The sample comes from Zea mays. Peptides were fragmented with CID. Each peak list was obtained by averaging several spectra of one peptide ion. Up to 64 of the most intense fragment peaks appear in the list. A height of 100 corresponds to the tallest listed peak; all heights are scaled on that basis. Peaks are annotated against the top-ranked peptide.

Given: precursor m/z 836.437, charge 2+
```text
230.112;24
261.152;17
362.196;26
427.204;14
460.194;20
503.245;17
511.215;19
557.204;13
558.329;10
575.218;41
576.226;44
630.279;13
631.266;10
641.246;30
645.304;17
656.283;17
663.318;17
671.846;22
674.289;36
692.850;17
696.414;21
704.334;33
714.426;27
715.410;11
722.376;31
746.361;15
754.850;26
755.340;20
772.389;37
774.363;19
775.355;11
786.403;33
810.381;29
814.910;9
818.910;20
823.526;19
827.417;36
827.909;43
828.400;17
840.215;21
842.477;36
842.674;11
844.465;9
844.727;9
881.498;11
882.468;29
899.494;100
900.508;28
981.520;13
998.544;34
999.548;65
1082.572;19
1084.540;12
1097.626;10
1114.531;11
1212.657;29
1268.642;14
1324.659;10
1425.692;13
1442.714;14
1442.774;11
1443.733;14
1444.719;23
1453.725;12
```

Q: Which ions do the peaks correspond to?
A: 261.152 y2 +NK | 362.196 y3 +T | 558.329 y5 +PV | 714.426 y6 +R | 842.477 y7 +Q | 899.494 y8 +G | 998.544 y9 +V | 1097.626 y10 +V | 1212.657 y11 +D | 1442.774 y13 +TE | 230.112 b2 +TQ | 460.194 b4 +TE | 575.218 b5 +D | 674.289 b6 +V | 1114.531 b10 | 696.414 y6-H2O | 881.498 y8-H2O | 882.468 y8-NH3 | 981.520 y9-NH3 | 1324.659 y12-NH3 | 1425.692 y13-NH3 | 557.204 b5-H2O | 656.283 b6-H2O | 755.340 b7-H2O | 754.850 b14-NH3 2+ | 827.417 precursor-H2O 2+ | 827.909 precursor-NH3 2+ | 828.400 precursor-NH3 2+ iso1 | 900.508 y8 iso1

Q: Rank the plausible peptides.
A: TQTEDVVGQRPVTNK (0.99)

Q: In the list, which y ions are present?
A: y2, y3, y5, y6, y7, y8, y9, y10, y11 and y13.

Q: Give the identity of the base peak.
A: m/z 899.494 = y8; the last 8 residues (GQRPVTNK), charge 1+.

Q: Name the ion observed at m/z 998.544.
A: That peak, m/z 998.544, is y9: the last 9 residues (VGQRPVTNK), charge 1+.

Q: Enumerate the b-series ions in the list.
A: b2, b4, b5, b6 and b10.